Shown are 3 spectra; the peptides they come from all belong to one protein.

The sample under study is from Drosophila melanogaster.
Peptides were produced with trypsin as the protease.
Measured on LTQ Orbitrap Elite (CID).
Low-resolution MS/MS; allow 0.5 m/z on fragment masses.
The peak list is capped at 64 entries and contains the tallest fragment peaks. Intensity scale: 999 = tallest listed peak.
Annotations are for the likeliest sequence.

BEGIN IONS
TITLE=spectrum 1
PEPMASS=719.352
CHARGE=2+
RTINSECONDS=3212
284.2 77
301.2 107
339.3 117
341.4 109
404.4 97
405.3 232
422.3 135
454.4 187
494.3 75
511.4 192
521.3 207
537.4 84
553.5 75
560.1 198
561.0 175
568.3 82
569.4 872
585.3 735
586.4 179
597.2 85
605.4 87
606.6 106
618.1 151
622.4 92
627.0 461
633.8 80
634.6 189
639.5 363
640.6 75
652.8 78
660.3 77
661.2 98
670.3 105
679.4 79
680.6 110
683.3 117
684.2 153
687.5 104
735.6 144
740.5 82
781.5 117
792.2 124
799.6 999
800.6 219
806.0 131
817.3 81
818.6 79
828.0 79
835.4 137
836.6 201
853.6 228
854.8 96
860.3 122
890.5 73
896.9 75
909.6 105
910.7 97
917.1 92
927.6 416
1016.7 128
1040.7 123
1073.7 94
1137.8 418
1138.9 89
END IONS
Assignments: 422.3 y3 +QM[+15.9949]K | 585.3 y4 +Y | 799.6 y6 +TL | 927.6 y7 +Q | 1040.7 y8 +L | 1137.8 y9 +P | 569.4 y9(2+) | 627.0 y10(2+) +D | 684.2 y11(2+) +N | 301.2 b3 +AND | 511.4 b5 +PL | 639.5 b6 +Q | 740.5 b7 +T | 853.6 b8 +L | 1016.7 b9 +Y | 404.4 y3-H2O | 405.3 y3-NH3 | 568.3 y4-NH3 | 909.6 y7-H2O | 284.2 b3-NH3 | 494.3 b5-NH3 | 622.4 b6-NH3 | 836.6 b8-NH3 | 586.4 y4 13C | 640.6 b6 13C | 800.6 y6 13C | 854.8 b8 13C | 1138.9 y9 13C
Interpretation: ANDPLQTLYQM[+15.9949]K - very strong, 99%

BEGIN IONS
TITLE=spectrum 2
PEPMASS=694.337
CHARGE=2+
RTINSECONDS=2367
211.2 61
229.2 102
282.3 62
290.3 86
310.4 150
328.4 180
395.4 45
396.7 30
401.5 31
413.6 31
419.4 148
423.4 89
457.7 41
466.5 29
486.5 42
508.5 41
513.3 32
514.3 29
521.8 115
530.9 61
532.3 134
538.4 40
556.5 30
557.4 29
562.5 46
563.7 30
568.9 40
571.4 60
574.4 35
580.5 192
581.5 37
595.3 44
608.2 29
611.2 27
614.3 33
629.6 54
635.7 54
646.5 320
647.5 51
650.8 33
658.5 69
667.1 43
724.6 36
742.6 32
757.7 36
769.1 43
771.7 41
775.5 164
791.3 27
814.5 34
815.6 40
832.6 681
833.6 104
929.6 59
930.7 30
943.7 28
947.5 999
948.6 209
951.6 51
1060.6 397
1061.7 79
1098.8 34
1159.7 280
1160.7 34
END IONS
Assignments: 290.3 y2 +DR | 419.4 y3 +E | 532.3 y4 +L | 646.5 y5 +N | 775.5 y6 +E | 832.6 y7 +G | 947.5 y8 +D | 1060.6 y9 +L | 530.9 y9(2+) | 1159.7 y10 +V | 580.5 y10(2+) | 229.2 b2 +EV | 328.4 b3 +V | 556.5 b5 +LD | 742.6 b7 +GE | 1098.8 b10 +NLE | 814.5 y7-H2O | 929.6 y8-H2O | 521.8 y9-H2O(2+) | 211.2 b2-H2O | 310.4 b3-H2O | 423.4 b4-H2O | 538.4 b5-H2O | 951.6 b9-H2O | 647.5 y5 13C | 833.6 y7 13C | 930.7 y8-H2O 13C | 948.6 y8 13C | 1061.7 y9 13C | 1160.7 y10 13C
Interpretation: EVVLDGENLEDR - very strong, 99%

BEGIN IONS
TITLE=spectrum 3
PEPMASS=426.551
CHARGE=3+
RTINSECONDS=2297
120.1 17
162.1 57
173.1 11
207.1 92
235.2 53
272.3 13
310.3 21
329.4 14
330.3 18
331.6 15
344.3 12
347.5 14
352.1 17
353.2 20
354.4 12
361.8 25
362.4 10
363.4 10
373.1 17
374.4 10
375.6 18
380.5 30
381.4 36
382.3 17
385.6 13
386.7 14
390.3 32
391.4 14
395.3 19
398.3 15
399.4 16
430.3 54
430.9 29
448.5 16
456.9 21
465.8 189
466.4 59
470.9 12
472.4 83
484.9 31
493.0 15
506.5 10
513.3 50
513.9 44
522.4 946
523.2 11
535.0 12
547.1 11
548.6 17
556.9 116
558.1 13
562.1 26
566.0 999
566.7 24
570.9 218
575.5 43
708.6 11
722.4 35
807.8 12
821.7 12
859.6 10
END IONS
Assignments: 310.3 y2 +YK | 575.5 y4 +QH | 722.4 y5 +F | 361.8 y5(2+) | 465.8 y7(2+) +AH | 522.4 y8(2+) +I | 566.0 y9(2+) +S | 235.2 b2 +FS | 484.9 b8(2+) | 556.9 y9-H2O(2+) | 207.1 a2
Interpretation: FSIAHFQHYK - very strong, 99%

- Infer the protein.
  Secretory 16, isoform I (Sec16, X2JEM2).